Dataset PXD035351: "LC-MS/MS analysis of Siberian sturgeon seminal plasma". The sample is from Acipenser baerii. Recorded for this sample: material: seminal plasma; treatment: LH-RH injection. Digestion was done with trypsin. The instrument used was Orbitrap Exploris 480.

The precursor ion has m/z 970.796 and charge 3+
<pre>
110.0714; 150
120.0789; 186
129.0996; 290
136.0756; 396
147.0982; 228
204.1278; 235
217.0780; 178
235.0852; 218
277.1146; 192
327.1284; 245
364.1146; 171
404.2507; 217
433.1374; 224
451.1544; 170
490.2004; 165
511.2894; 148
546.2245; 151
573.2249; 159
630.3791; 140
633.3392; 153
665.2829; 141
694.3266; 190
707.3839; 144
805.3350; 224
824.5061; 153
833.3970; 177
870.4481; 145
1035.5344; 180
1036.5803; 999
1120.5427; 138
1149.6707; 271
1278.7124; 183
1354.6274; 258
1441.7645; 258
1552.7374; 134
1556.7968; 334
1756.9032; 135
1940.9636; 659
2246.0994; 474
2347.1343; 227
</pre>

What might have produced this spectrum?
SEM[Oxidation]SLTPNDYTVDYELPDGHLITVGK
Confidence in the match: 99%

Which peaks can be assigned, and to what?
| m/z | ion |
|---|---|
| 404.2507 | y4 |
| 824.5061 | y8 |
| 1036.5803 | y10 |
| 1149.6707 | y11 |
| 1278.7124 | y12 |
| 1441.7645 | y13 |
| 1556.7968 | y14 |
| 1756.9032 | y16 |
| 2246.0994 | y20 |
| 2347.1343 | y21 |
| 217.0780 | b2 |
| 364.1146 | b3 |
| 451.1544 | b4 |
| 665.2829 | b6 |
| 870.4481 | y16-NH3 2+ |
| 433.1374 | b4-H2O |
| 546.2245 | b5-H2O |
| 327.1284 | PND internal |
| 633.3392 | PDGHLI internal |
| 110.0714 | H immonium |
| 136.0756 | Y immonium |

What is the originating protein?
Actin-like protein 7A (EOD39_14718, A0A662YN52, Acipenser ruthenus), residues 291 to 316; the same sequence is also encoded elsewhere (other genes: 1).

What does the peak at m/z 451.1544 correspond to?
The annotation at m/z 451.1544 is b4, which stands for the first 4 residues (SEMS), charge 1+.